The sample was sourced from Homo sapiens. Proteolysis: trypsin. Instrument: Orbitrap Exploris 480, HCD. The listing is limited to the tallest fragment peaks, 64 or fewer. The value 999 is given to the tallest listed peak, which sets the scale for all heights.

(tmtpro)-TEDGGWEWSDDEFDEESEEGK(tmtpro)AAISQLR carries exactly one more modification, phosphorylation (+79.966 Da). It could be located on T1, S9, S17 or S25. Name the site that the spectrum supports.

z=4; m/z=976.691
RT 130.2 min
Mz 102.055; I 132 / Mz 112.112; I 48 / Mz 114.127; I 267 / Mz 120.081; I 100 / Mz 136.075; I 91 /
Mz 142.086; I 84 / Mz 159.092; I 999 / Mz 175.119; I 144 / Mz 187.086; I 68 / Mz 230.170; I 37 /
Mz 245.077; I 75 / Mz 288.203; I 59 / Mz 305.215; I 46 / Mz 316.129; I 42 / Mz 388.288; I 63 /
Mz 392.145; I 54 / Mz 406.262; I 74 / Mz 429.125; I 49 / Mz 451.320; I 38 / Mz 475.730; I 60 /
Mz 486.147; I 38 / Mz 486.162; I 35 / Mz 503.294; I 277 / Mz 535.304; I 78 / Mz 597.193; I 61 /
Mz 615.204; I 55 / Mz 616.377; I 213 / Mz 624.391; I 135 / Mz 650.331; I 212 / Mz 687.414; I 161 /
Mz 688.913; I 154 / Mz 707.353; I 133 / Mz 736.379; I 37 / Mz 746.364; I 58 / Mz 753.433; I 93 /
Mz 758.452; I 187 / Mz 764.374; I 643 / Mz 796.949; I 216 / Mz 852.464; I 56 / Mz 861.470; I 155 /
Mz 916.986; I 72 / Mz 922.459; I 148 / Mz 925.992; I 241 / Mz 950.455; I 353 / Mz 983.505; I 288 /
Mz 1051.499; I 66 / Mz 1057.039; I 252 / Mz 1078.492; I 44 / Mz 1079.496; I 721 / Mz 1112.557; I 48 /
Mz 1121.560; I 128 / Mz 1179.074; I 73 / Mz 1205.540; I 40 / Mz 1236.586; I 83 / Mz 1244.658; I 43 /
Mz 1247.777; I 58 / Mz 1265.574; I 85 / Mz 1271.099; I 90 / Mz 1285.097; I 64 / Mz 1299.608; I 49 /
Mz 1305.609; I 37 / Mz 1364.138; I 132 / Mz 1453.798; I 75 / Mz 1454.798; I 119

The modification is assigned to S9: (tmtpro)-TEDGGWEWS(ph)DDEFDEESEEGK(tmtpro)AAISQLR. The site that agrees with b(5) at 764.374, b(6) at 950.455 and b(7) at 1079.496 is S9 and not T1. Compatible with y(14)^2 at 925.992, y(15)^2 at 983.505 and y(16)^2 at 1057.039: S9. Not compatible: S17. What is seen for y(4) at 503.294, y(15)^2 at 983.505 and y(16)^2 at 1057.039 fits S9 and does not fit S25.

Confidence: 0.99
Explained peaks: 102.06 [immonium E]; 120.08 [immonium F]; 159.09 [immonium W]; 175.12 [y(1)]; 245.08 [internal ED]; 288.20 [y(2)]; 305.22 [cleaved tag]; 316.13 [internal WE]; 392.15 [internal DEF]; 406.26 [b(1)]; 503.29 [y(4)]; 535.30 [b(2)]; 616.38 [y(5)]; 624.39 [y(9)^2]; 650.33 [b(3)]; 687.41 [y(6)]; 688.91 [y(10)^2]; 707.35 [b(4)]; 736.38 [a(5)]; 746.36 [b(5)-H2O]; 753.43 [y(11)^2]; 758.45 [y(7)]; 764.37 [b(5)]; 796.95 [y(12)^2]; 852.46 [y(13)-H2O^2]; 861.47 [y(13)^2]; 916.99 [y(14)-H2O^2]; 922.46 [a(6)]; 925.99 [y(14)^2]; 950.46 [b(6)]; 983.51 [y(15)^2]; 1051.50 [a(7)]; 1057.04 [y(16)^2]; 1079.50 [b(7)]; 1112.56 [y(17)-H2O^2]; 1121.56 [y(17)^2]; 1179.07 [y(18)^2]; 1236.59 [y(19)^2]; 1247.78 [y(9)]; 1265.57 [b(8)]; 1271.10 [y(20)-H3PO4^2]; 1364.14 [y(21)-H3PO4^2]